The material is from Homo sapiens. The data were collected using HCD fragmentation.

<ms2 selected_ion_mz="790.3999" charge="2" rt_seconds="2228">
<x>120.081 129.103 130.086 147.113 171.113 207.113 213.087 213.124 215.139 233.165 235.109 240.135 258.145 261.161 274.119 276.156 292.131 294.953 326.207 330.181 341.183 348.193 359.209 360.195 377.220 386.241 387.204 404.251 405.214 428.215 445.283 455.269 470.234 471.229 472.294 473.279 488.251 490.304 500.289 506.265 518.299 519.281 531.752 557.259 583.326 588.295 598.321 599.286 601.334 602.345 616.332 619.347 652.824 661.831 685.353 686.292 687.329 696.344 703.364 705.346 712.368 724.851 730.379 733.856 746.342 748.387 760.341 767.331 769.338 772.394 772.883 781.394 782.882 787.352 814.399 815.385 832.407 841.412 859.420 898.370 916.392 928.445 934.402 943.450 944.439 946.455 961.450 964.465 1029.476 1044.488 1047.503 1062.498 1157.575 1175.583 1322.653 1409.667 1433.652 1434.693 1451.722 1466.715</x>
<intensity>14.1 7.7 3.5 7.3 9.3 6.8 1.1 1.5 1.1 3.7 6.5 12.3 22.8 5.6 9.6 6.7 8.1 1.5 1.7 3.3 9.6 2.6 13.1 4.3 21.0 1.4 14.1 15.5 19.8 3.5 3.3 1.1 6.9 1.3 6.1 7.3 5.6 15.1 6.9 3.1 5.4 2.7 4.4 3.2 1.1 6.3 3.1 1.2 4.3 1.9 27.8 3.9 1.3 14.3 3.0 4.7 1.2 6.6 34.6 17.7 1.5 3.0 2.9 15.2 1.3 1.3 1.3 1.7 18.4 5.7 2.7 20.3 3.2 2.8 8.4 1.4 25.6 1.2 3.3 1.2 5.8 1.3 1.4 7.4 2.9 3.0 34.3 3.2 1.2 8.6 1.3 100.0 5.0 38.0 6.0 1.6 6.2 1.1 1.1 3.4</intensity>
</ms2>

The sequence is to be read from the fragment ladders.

Neutral precursor mass: 1578.785 Da, from m/z 790.3999 at charge 2+.

Take water plus a proton (19.018) as the start and read the y series from the C-terminus:
y1 147.113: +128.095 = K
y2 276.156: +129.043 = E
y3 404.251: +128.095 = K
y4 519.281: +115.030 = D
y5 616.332: +97.051 = P
y6 703.364: +87.032 = S
y7 832.407: +129.043 = E
y8 961.450: +129.043 = E
y9 1062.498: +101.048 = T
y10 1175.583: +113.085 = L/I
y11 1322.653: +147.070 = F
y13 1466.715: +144.062 = maybe G + S; order not shown
Gap between the last y ion and the whole peptide (MH+): 113.08 = L/I

b ladder as read from the N-terminus, with a proton (1.007) as the base:
b2 171.113: +170.106 = maybe A + V, or G + L/I; order not shown
b3 258.145: +87.032 = S
b4 405.214: +147.069 = F
b5 518.299: +113.085 = L/I
b6 619.347: +101.048 = T
b7 748.387: +129.040 = E
b9 964.465: +216.078 = maybe D + T, or E + S; order not shown

Between the cleavages of b 171.113 and y 1466.715, by the precursor mass: 57.03 = G

The spectrum matches LGSFLTEESPDKEK, whose calculated mass is 1578.778 Da. The steps do not tell L from I, so the letters chosen there are not shown by the ladders.

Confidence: 99%
Peak identities: imm. F = 120.08, y1-H2O+ = 129.10, y1-NH3+ = 130.09, y1+ = 147.11, b2+ = 171.11, internal SF-CO = 207.11, internal PD = 213.09, internal LT = 215.14, internal FL-CO = 233.17, internal SF = 235.11, b3-H2O+ = 240.14, b3+ = 258.15, internal FL = 261.16, internal GSF-H2O = 274.12, y2+ = 276.16, internal GSF = 292.13, internal SFL-H2O = 330.18, internal PDK = 341.18, internal SFL = 348.19, a4+ = 377.22, y3-H2O+ = 386.24, b4-H2O+ = 387.20, y3+ = 404.25, b4+ = 405.21, internal SPDK = 428.22, a5+ = 490.30, b5-H2O+ = 500.29, b5+ = 518.30, y4+ = 519.28, y9++ = 531.75, y10++ = 588.30, y5-H2O+ = 598.32, b6-H2O+ = 601.33, y5+ = 616.33, b6+ = 619.35, b12++ = 652.82, y11++ = 661.83, y6-H2O+ = 685.35, y12-H2O++ = 696.34, y6+ = 703.36, y12++ = 705.35, y13-H2O++ = 724.85, b7-H2O+ = 730.38, y13++ = 733.86, b7+ = 748.39, precursor-H2O++ = 781.39, y7-H2O+ = 814.40, y7-NH3+ = 815.39, y7+ = 832.41, b8-H2O+ = 859.42, b9-H2O+ = 946.46, y8+ = 961.45, b9+ = 964.47, y9-H2O+ = 1044.49, y9+ = 1062.50, y10-H2O+ = 1157.58, y10+ = 1175.58, y11+ = 1322.65, y13+ = 1466.72